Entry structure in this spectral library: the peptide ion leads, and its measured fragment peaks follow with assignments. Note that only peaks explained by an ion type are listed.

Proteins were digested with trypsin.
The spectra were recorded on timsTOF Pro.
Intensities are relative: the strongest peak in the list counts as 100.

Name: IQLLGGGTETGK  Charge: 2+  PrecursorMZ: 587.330
> <242.150, 13> b2
> <305.183, 14> y3
> <338.205, 3> b3-NH3
> <355.232, 11> b3
> <416.214, 10> y4-H2O
> <434.226, 7> y4
> <535.275, 4> y5
> <592.295, 6> y6
> <649.314, 16> y7
> <688.330, 6> y8-H2O
> <706.336, 100> y8
> <801.409, 11> y9-H2O
> <819.420, 55> y9
> <932.503, 55> y10
> <1043.544, 5> y11-NH3
Conf.: confident

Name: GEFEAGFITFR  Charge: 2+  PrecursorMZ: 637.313
> <249.125, 3> int TF
> <305.162, 4> y2-NH3
> <316.129, 5> b3-H2O
> <318.182, 3> int GFI
> <333.190, 4> y5-H2O^2+
> <334.140, 6> b3
> <423.237, 15> y3
> <463.180, 3> b4
> <519.297, 4> y4-NH3
> <536.317, 10> y4
> <683.381, 4> y5
> <740.406, 75> y6
> <811.445, 100> y7
> <922.483, 10> y8-H2O
> <940.486, 50> y8
> <1087.563, 20> y9
Conf.: confident

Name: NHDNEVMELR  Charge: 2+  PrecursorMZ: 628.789
> <252.109, 19> b2
> <288.208, 13> y2
> <349.124, 9> b3-H2O
> <355.148, 24> b6^2+
> <548.288, 18> y4
> <593.192, 10> b5-NH3
> <620.277, 72> precursor-NH3^2+
> <620.780, 73> precursor-NH3^2+ isotope
> <647.363, 25> y5
> <776.395, 26> y6
> <873.423, 19> y7-NH3
> <890.441, 70> y7
> <988.444, 10> y8-NH3
> <1005.466, 100> y8
> <1142.526, 72> y9
> <1256.572, 35> precursor
Conf.: confident

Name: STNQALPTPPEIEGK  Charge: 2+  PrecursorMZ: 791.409
> <243.110, 4> int NQ
> <314.147, 4> int NQA
> <413.175, 3> b4-H2O
> <414.162, 3> b4-NH3
> <431.193, 5> b4
> <484.214, 3> b5-H2O
> <485.198, 10> b5-NH3
> <502.225, 26> b5
> <540.795, 3> y10^2+
> <587.316, 7> a6
> <597.298, 10> b6-H2O
> <598.282, 9> b6-NH3
> <615.306, 20> b6
> <672.364, 5> y6
> <769.409, 46> y7
> <813.406, 5> b8
> <870.455, 8> y8
> <949.493, 8> y9-H2O
> <967.507, 100> y9
> <1080.596, 9> y10
> <1151.629, 7> y11
> <1279.664, 3> y12
Conf.: confident

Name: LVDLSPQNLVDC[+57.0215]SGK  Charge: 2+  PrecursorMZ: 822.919
> <298.140, 3> int DLS-H2O
> <310.175, 2> b3-H2O
> <316.150, 4> int DLS
> <328.187, 20> b3
> <413.276, 6> a4
> <415.220, 5> int VDLS
> <441.270, 7> b4
> <451.196, 5> y4
> <500.307, 2> a5
> <528.303, 8> b5
> <566.223, 19> y5
> <665.294, 12> y6
> <667.339, 3> int PQNLVD
> <778.382, 7> y7
> <813.915, 5> precursor-H2O^2+
> <1003.460, 3> y9-NH3
> <1020.476, 3> y9
> <1100.512, 8> y10-NH3
> <1117.531, 100> y10
> <1177.608, 6> b11-NH3
> <1186.554, 3> y11-H2O
> <1204.559, 33> y11
> <1317.650, 5> y12
> <1414.659, 5> y13-H2O
> <1432.675, 12> y13
Conf.: confident